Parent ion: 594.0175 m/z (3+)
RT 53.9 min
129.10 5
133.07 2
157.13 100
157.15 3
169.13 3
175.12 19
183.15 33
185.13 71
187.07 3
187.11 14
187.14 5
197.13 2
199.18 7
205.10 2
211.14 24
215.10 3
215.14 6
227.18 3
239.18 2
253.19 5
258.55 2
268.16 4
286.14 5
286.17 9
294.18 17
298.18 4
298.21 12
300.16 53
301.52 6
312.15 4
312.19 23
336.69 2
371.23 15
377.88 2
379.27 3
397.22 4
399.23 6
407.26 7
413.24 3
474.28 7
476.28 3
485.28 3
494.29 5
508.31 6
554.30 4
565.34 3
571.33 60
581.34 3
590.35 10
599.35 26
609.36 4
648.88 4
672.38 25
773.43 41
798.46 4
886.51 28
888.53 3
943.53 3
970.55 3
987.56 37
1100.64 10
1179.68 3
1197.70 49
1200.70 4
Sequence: ALLADVPLTLTTPGGGKR [99%]
Formula: C79H138N22O24 | Intensity explained: 88% | Cleavages seen: 12 of 17 | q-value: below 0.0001 | Precursor neutral mass: 1779.031 Da | Order not fixed by the main ion series: A1-L2, A4-D5, G14-K17
Interpreted peaks:
m/z 175.12: y(1)
m/z 474.28: y(5)
m/z 571.33: y(6)
m/z 286.17: y(6)++
m/z 672.38: y(7)
m/z 336.69: y(7)++
m/z 773.43: y(8)
m/z 886.51: y(9)
m/z 987.56: y(10)
m/z 494.29: y(10)++
m/z 1100.64: y(11)
m/z 1197.70: y(12)
m/z 599.35: y(12)++
m/z 648.88: y(13)++
m/z 798.46: y(16)++
m/z 185.13: b(2)
m/z 298.21: b(3)
m/z 554.30: y(6)-NH3
m/z 485.28: y(10)-H2O++
m/z 1179.68: y(12)-H2O
m/z 590.35: y(12)-H2O++
m/z 565.34: b(6)-H2O
m/z 157.13: a(2)
m/z 169.13: int(VP-CO)
m/z 183.15: int(PL-CO)
m/z 187.07: int(AD)
m/z 187.11: int(DV-CO)
m/z 187.14: int(LT-CO)
m/z 197.13: int(VP)
m/z 199.18: int(LL-CO)
m/z 211.14: int(PL)
m/z 215.10: int(DV)
m/z 215.14: int(LT)
m/z 227.18: int(LL)
m/z 286.14: int(ADV)
m/z 294.18: int(PLT-H2O)
m/z 300.16: int(LAD)
m/z 312.15: int(DVP)
m/z 312.19: int(PLT)
m/z 399.23: int(LADV)
m/z 413.24: int(LLAD)

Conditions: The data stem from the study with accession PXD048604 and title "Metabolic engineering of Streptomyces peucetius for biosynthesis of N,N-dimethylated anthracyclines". The sample material stems from Streptomyces peucetius subsp. caesius. The protein sample was treated with trypsin for digestion. The instrument was Q Exactive HF, and the fragmentation method was HCD.